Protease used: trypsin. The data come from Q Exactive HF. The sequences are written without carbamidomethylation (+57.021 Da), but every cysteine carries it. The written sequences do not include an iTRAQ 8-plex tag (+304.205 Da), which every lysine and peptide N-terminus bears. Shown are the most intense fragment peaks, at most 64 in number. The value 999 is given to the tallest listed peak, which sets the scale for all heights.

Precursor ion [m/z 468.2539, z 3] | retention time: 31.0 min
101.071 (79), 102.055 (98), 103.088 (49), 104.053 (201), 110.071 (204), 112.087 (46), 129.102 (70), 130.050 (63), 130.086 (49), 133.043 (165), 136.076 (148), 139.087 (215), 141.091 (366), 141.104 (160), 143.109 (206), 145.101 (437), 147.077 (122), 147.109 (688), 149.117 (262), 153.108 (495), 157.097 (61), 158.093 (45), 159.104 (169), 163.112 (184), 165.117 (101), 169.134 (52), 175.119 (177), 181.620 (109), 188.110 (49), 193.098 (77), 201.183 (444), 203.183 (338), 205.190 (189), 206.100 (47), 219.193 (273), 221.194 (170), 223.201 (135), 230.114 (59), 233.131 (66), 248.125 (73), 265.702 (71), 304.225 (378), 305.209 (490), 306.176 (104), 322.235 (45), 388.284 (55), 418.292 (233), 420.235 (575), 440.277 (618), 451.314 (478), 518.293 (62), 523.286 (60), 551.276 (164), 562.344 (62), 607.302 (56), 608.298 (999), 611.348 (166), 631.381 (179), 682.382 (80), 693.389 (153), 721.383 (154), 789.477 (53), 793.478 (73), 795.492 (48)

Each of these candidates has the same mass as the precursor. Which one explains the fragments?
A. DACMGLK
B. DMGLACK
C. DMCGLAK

B = DMGLACK. Number of matched b and y ions: 2 for A, 8 for B and 3 for C.

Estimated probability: 0.90
Interpreted peaks: b3+ = 608.298; b1+ = 420.235; cleaved tag = 305.209; y1+ = 451.314; imm M = 104.053; y2+ = 611.348; imm C(cam) = 133.043; b2+ = 551.276; b4+ = 721.383; a4+ = 693.389; y2++ = 306.176; y3+ = 682.382; a2+ = 523.286